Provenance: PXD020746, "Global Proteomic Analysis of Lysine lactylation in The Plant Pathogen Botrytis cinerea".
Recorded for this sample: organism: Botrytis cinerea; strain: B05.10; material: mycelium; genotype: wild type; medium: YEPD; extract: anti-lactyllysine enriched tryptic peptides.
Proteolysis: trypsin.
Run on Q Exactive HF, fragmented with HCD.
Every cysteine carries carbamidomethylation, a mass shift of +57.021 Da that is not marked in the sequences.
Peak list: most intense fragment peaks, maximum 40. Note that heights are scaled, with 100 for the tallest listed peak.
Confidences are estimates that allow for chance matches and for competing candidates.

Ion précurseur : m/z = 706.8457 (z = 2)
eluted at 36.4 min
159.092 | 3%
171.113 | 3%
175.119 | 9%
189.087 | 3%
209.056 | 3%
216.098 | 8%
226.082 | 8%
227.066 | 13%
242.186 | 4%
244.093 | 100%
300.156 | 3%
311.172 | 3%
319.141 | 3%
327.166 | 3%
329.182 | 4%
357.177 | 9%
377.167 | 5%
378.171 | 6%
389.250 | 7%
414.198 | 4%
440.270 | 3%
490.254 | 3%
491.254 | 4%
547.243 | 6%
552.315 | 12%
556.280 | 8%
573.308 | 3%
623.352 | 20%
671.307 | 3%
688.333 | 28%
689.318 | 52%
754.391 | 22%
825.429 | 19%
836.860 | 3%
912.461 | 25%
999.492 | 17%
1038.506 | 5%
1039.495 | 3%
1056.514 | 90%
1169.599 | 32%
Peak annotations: 175.12 -> y1+ +R, 389.25 -> y2+ +K[hydroxyisobutyryl], 552.32 -> y3+ +Y, 623.35 -> y4+ +A, 754.39 -> y5+ +M, 825.43 -> y6+ +A, 912.46 -> y7+ +S, 999.49 -> y8+ +S, 1056.51 -> y9+ +G, 1169.60 -> y10+ +I, 244.09 -> b2+ +DQ, 357.18 -> b3+ +I, 414.20 -> b4+ +G, 1038.51 -> y9-H2O+, 1039.50 -> y9-NH3+, 226.08 -> b2-H2O+, 227.07 -> b2-NH3+, 216.10 -> a2+, 329.18 -> a3+, 171.11 -> int IG
First choice: DQIGSSAMAYK[hydroxyisobutyryl]R
Match probability: 90%
Elemental formula: C59H97N17O21S
Calculated mass: 1411.6766 Da
Precursor mass error: +0.2 ppm
Bond coverage: 10 of 11
Order not shown by the fragments: D1-Q2